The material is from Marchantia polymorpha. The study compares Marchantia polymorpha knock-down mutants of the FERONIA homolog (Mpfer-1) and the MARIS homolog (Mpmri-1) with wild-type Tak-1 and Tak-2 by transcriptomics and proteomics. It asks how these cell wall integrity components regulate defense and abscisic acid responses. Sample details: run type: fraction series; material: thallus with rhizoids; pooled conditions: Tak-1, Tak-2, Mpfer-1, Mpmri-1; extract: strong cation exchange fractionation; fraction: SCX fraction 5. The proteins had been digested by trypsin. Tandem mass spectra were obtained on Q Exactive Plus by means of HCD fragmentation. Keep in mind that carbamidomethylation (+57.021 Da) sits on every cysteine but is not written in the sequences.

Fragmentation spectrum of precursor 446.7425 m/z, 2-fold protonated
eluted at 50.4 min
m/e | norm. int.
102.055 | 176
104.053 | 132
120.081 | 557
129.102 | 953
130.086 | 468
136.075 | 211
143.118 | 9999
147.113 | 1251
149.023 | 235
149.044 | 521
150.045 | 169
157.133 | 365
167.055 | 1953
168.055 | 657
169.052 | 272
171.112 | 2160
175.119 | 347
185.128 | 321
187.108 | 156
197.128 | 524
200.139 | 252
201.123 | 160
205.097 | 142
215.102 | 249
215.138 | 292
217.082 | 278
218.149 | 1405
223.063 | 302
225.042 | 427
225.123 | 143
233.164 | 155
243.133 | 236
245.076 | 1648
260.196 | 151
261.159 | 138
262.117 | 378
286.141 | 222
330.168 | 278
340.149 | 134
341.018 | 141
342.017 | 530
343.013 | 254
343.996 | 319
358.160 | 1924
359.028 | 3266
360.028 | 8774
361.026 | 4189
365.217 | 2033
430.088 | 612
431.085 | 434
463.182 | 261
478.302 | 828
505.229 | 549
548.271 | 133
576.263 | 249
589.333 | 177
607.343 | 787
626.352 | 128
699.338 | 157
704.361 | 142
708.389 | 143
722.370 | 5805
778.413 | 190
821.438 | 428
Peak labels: {"147.11": "y1 +K", "218.15": "y2 +A", "365.22": "y3 +F", "478.30": "y4 +I", "607.34": "y5 +E", "722.37": "y6 +D", "821.44": "y7 +V", "171.11": "b2 +AV", "286.14": "b3 +D", "129.10": "y1-H2O", "130.09": "y1-NH3", "200.14": "y2-H2O", "201.12": "y2-NH3", "589.33": "y5-H2O", "704.36": "y6-H2O", "143.12": "a2", "187.11": "VD-CO internal", "215.10": "VD internal", "215.14": "EI-CO internal", "217.08": "DE-CO internal", "225.12": "EI-H2O internal", "233.16": "IF-CO internal", "243.13": "EI internal", "245.08": "DE internal", "261.16": "IF internal", "340.15": "DEI-H2O internal", "358.16": "DEI internal", "505.23": "DEIF internal", "102.06": "immonium E", "120.08": "immonium F"}
ID: AVDEIFAK
Confidence: 99%
Modifications: none | Elemental formula: C41H65N9O13 | Matched intensity: 55% | Backbone bonds with an ion: 7 of 7 | Measured neutral mass: 891.470 Da